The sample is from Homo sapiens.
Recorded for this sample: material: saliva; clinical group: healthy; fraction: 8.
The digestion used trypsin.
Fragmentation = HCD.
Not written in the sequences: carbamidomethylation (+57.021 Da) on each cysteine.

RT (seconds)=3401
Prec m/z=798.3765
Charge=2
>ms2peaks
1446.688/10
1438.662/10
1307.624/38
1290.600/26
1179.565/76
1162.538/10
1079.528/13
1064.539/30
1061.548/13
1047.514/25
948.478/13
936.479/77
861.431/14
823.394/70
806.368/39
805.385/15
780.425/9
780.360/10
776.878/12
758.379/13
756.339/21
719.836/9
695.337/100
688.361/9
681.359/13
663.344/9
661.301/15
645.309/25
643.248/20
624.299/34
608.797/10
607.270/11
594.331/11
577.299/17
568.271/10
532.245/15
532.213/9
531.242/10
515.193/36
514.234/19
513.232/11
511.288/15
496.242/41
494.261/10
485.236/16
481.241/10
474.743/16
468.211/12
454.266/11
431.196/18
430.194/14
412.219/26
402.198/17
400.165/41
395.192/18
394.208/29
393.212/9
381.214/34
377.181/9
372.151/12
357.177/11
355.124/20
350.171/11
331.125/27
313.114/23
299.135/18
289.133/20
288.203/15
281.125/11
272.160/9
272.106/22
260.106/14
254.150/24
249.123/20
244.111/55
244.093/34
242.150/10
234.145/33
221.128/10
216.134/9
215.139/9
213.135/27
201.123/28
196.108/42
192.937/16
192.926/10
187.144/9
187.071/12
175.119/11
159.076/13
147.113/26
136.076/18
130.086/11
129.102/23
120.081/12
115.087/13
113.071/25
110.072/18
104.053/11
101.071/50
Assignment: R[Deamidated]MQDQLQAQDFSK (prob. 99%)
Mods: citrullination on R1 | Calculated mass: 1594.7410 Da | Mass error: -1.6 ppm | Share of listed intensity explained: 54% | Cleavages seen: 12 of 12 | Protein: EH domain-containing protein 3 (EHD3, Q9NZN3)
Peak annotations: y6 (695.337), y8 (936.479), y10 (1179.565), y7 (823.394), Imm-Q (101.071), b3-NH3 (400.165), y4 (496.242), y7-NH3 (806.368), y11 (1307.624), b4-NH3 (515.193), y3 (381.214), y5 (624.299), QD internal (244.093), y2 (234.145), y9 (1064.539), y1 (147.113), y11-NH3 (1290.600), y9-NH3 (1047.514), y11-H2O++ (645.309), y1-H2O (129.102), b2-NH3 (272.106), b6-NH3 (756.339), b5-NH3 (643.248), b2 (289.133), QDQL internal (485.236), y7-H2O (805.385), MQ internal (260.106), Imm-F (120.081), QDQ internal (372.151), y5-NH3 (607.270), Imm-M (104.053), DQL internal (357.177), y1-NH3 (130.086), y10-NH3 (1162.538), y12 (1438.662), QL internal (242.150), y2-H2O (216.134), b4 (532.213), y12++ (719.836)